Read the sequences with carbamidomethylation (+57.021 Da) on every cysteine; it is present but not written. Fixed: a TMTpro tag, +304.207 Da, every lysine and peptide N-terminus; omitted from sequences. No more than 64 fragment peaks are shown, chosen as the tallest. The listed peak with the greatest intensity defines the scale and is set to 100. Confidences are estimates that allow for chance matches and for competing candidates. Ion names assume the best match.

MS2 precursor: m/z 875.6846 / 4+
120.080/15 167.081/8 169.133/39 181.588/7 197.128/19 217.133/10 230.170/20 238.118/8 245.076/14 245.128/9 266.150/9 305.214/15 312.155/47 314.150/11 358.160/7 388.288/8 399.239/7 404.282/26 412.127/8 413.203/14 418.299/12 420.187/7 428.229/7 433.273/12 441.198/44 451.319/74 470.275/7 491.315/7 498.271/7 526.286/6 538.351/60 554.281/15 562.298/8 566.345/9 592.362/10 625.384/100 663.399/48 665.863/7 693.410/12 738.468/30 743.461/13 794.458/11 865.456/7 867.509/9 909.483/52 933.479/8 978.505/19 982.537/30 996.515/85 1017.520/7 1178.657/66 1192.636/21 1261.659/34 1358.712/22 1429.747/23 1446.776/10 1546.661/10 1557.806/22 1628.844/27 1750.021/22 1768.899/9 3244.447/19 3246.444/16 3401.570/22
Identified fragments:
* 120.080 = immonium F
* 169.133 = internal PV-CO
* 197.128 = internal PV
* 217.133 = internal PF-CO
* 245.076 = internal DE
* 245.128 = internal PF
* 305.214 = whole tag
* 312.155 = internal PVD
* 358.160 = internal DEL
* 404.282 = b1
* 412.127 = internal S(+79.97)PF
* 441.198 = internal PVDE
* 451.319 = y1
* 491.315 = b2
* 538.351 = y2
* 554.281 = internal PVDEL
* 592.362 = b3
* 625.384 = y3
* 693.410 = b4
* 738.468 = y4
* 794.458 = b5
* 867.509 = y5
* 909.483 = b6
* 978.505 = b7-H2O
* 982.537 = y6
* 996.515 = b7
* 1178.657 = y8
* 1192.636 = b9
* 1261.659 = b10-H3PO4
* 1358.712 = b11-H3PO4
* 1429.747 = b12-H3PO4
* 1557.806 = b13-H3PO4
* 1628.844 = b14-H3PO4
ID: VSTTTDSPVS(+79.97)PAQAAS(+79.97)PFIPVDELSSK
Estimated confidence: very high, 99%
PTMs: phosphorylation on S10 and phosphorylation on S16 | Backbone bonds with an ion: 15 of 26 | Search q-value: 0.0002 | From protein: P2R1A-PPP2R2A-interacting phosphatase regulator 1 (Pabir1, Q9DB52) | Location: 258-284 | Taxon: Mus musculus | Measured neutral mass: 3498.709 Da | Order taken from the database: P8-V9, S10-I19, P20-V21

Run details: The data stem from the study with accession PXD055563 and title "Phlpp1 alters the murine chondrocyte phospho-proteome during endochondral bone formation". Organism: Mus musculus. Experimental condition: material: chondrocytes; extract: phosphopeptide enriched (Fe-NTA); fraction: 04. Proteins were cut into peptides with trypsin. The peptides were measured on Orbitrap Fusion Lumos.